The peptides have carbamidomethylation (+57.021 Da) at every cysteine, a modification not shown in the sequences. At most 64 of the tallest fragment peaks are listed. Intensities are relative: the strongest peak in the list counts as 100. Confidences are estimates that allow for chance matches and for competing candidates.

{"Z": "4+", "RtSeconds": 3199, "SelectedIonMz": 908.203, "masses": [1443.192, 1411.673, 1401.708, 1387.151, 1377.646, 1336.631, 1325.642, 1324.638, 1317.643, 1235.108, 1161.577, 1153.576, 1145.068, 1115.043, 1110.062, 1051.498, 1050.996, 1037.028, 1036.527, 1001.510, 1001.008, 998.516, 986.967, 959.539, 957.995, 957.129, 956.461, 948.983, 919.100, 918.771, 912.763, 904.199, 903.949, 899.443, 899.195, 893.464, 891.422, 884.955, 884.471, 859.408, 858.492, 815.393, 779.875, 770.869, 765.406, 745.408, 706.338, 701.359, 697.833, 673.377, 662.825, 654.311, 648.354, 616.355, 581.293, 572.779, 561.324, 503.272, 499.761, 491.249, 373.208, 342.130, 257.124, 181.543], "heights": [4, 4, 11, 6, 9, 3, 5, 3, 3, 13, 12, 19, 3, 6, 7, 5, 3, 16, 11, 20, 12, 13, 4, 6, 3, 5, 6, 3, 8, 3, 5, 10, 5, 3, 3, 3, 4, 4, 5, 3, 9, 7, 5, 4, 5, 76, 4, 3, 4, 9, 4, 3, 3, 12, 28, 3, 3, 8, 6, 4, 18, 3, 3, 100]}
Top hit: RGW[Trp->Kynurenin]VLGPNNYYSFASQQQKPEDTTIPSTELAK [very likely]
Calculated mass: 3628.7798 Da
Cleavages seen: 19 of 31
Source protein: 26S proteasome non-ATPase regulatory subunit 8 (PSMD8, P48556)
Position in protein: 306-337
Organism: Homo sapiens
Neutral mass: 3628.783 Da
Order not fixed by the main ion series: R1-V4, P7-N8, S15-Q16, P20-T23, T28-K32
Peak annotations:
* 561.324 = y(5)
* 648.354 = y(6)
* 745.408 = y(7)
* 373.208 = y(7)(2+)
* 858.492 = y(8)
* 959.539 = y(9)
* 1401.708 = y(13)
* 701.359 = y(13)(2+)
* 765.406 = y(14)(2+)
* 893.464 = y(16)(2+)
* 1001.008 = y(18)(2+)
* 1036.527 = y(19)(2+)
* 1110.062 = y(20)(2+)
* 1153.576 = y(21)(2+)
* 1235.108 = y(22)(2+)
* 503.272 = b(4)
* 616.355 = b(5)
* 673.377 = b(6)
* 884.471 = b(8)
* 998.516 = b(9)
* 499.761 = b(9)(2+)
* 1161.577 = b(10)
* 581.293 = b(10)(2+)
* 1324.638 = b(11)
* 662.825 = b(11)(2+)
* 1411.673 = b(12)
* 706.338 = b(12)(2+)
* 779.875 = b(13)(2+)
* 815.393 = b(14)(2+)
* 986.967 = b(17)(2+)
* 1050.996 = b(18)(2+)
* 1115.043 = b(19)(2+)
* 1443.192 = b(25)(2+)
* 884.955 = y(16)-NH3(2+)
* 948.983 = y(17)-NH3(2+)
* 1145.068 = y(21)-NH3(2+)
* 491.249 = b(9)-NH3(2+)
* 572.779 = b(10)-NH3(2+)
* 654.311 = b(11)-NH3(2+)
* 697.833 = b(12)-NH3(2+)
* 770.869 = b(13)-H2O(2+)
* 1377.646 = b(24)-H2O(2+)
* 903.949 = precursor-NH3(4+)
* 257.124 = internal QQ
* 342.130 = internal PED
* 904.199 = precursor-NH3(4+)+i
* 1001.510 = y(18)(2+)+i
* 1037.028 = y(19)(2+)+i
* 1051.498 = b(18)(2+)+i
* 1325.642 = b(11)+i

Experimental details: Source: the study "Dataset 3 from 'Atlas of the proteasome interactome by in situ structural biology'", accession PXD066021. Sample organism: Homo sapiens. Sample conditions: strain: HCT116; material: cells; genotype: RPN11 biotin-TEV tagged knock-in; treatment: in situ SDA UV crosslinking. Enzyme used for proteolysis: trypsin. MS/MS acquired on Orbitrap Eclipse.